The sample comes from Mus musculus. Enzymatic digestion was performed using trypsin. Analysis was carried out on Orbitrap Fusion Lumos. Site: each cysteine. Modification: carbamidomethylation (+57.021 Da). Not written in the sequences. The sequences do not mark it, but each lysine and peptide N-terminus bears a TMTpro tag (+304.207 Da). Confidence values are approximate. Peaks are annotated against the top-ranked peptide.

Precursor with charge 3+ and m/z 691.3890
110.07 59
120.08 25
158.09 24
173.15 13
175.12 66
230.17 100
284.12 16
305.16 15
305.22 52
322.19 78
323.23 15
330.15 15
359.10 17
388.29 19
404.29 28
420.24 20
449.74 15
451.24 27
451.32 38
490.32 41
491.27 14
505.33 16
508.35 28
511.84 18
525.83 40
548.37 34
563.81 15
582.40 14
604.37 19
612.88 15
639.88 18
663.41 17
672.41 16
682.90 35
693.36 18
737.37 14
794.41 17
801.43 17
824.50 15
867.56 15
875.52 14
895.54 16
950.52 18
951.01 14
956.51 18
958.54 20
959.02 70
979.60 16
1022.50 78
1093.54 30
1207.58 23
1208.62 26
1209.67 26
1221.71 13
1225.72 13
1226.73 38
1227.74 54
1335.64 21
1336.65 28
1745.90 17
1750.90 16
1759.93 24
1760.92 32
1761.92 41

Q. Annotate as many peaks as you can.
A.
120.08 imm(F)
158.09 y1-NH3
175.12 y1
305.16 y2-NH3
305.22 whole tag
322.19 y2
330.15 int. PMT
451.24 y3
490.32 b3²⁺
525.83 b4²⁺
639.88 b6²⁺
693.36 y5
794.41 y6
1022.50 y8
1093.54 y9
1207.58 y10
1335.64 y11
1336.65 y11 13C

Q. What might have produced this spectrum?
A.
- KQNAPMTLEEFR (prob. 99%)

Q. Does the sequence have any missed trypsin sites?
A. The count is 1, after K1.

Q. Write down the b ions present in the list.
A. b3, b4 and b6.

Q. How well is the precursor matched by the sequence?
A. +3.4 ppm, based on a calculated m/z of 691.3867.

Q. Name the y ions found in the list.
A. y1, y2, y3, y5, y6, y8, y9, y10 and y11.